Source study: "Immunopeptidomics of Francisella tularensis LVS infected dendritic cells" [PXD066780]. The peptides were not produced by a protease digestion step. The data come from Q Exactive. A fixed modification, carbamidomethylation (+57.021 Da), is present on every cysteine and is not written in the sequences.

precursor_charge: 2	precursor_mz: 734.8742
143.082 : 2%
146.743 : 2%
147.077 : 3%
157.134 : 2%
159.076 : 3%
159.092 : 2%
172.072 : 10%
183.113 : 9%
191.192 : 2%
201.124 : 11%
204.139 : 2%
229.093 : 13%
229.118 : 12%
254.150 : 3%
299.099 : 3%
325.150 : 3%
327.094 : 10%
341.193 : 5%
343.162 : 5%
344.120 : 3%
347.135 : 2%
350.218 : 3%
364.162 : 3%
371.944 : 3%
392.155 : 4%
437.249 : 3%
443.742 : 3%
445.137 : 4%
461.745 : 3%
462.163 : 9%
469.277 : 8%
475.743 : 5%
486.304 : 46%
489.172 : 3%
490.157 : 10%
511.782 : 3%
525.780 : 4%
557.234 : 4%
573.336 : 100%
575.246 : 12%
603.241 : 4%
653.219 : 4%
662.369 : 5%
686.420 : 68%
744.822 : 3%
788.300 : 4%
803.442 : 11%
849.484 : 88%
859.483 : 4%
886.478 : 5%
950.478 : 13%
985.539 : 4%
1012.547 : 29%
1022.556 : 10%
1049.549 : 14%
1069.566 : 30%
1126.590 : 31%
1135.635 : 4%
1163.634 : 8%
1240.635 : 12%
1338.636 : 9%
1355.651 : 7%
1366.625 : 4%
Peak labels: {"486.304": "y4", "573.336": "y5", "686.420": "y6", "849.484": "y7", "1012.547": "y8", "1069.566": "y9", "1126.590": "y10", "1240.635": "y11", "1355.651": "y12", "229.118": "b2", "343.162": "b3", "469.277": "y4-NH3", "1338.636": "y12-NH3", "325.150": "b3-H2O", "603.241": "b6-NH3", "201.124": "a2", "172.072": "int NG", "229.093": "int NGG", "341.193": "int SPR", "344.120": "int DNGG", "392.155": "int NGGY"}
Best match: LDNGGYYISPRIT
P(correct): 99%
Mods: none
Molecular formula: C66H101N17O21
Monoisotopic mass: 1467.7358 Da
Mass error: -1.3 ppm
Intensity explained: 70%
Cleavages seen: 9 of 12
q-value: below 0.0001
Stretches of unproven order: P10-T13